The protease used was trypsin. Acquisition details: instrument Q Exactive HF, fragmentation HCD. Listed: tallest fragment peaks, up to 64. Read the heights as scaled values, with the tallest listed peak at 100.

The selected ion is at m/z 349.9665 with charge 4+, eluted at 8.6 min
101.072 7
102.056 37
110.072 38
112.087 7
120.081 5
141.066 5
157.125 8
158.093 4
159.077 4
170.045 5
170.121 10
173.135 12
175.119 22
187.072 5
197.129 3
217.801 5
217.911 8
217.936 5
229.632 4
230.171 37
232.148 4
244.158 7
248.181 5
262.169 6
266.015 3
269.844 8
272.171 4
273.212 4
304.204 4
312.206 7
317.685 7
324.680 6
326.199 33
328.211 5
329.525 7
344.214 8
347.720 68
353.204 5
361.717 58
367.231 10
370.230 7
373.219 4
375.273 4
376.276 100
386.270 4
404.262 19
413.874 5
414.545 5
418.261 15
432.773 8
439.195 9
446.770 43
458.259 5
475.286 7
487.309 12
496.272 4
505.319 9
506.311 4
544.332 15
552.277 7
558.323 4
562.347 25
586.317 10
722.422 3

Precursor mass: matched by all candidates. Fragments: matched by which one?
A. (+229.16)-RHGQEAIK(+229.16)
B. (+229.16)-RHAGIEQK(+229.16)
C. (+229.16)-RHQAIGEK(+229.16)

Selected: C, (+229.16)-RHQAIGEK(+229.16). Count the b and y ions that match: 3 for A, 5 for B and 10 for C.

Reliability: 0.99
Matched peaks:
mz,ion
101.072,imm Q
102.056,imm E
110.072,imm H
112.087,imm R-NH3
159.077,internal-GE-CO
187.072,internal-GE
217.801,b3(3+)
230.171,tag ion
244.158,y2-H2O(2+)
262.169,b2(2+)
317.685,b3-NH3(2+)
326.199,b3(2+)
353.204,b4-NH3(2+)
361.717,b4(2+)
376.276,y1
386.270,b1
418.261,b5(2+)
446.770,b6(2+)
487.309,y2-H2O
505.319,y2
544.332,y3-H2O
722.422,b4